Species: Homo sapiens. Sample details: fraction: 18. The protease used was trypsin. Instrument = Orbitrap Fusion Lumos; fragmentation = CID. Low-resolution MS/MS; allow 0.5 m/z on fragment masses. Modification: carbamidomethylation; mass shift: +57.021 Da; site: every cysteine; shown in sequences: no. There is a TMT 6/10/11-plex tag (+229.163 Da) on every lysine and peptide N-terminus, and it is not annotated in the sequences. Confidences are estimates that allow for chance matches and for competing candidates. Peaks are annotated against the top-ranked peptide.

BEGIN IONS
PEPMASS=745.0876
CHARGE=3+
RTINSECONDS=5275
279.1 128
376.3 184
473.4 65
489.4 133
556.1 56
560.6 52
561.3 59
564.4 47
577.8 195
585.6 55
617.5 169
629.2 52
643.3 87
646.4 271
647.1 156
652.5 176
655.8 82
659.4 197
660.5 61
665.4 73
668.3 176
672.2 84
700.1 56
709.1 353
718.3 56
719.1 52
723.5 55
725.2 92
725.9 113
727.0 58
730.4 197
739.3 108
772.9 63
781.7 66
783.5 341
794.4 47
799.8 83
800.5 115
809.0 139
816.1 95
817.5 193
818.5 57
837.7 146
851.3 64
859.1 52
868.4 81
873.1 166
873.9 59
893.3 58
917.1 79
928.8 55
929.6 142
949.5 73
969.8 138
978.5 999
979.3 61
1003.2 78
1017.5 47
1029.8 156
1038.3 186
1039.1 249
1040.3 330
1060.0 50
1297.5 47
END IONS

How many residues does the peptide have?
Residue count: 13.

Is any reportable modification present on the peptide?
No, none.

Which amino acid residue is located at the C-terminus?
Residue: lysine (K).

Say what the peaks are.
{"y1": 376.3, "y2": 489.4, "b5 2+": 577.8, "y4": 617.5, "b6 2+": 659.4, "b3": 668.3, "b7 2+": 709.1, "y5": 730.4, "parent-H2O 3+": 739.3, "y10 2+": 783.5, "b9 2+": 809.0, "y6": 817.5, "y6 M+1": 818.5, "b10 2+": 837.7, "b11 2+": 873.1, "b12 2+": 929.6}

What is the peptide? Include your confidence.
YCDKEYVSLGALK
Confidence: confident

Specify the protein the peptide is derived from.
Zinc finger protein SNAI2 (SNAI2, O43623), residues 163 to 175.

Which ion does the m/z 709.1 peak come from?
m/z 709.1, ion b7 2+, the first 7 residues (YCDKEYV), charge 2+.

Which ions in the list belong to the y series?
y1, y2, y4, y5, y6 and y10.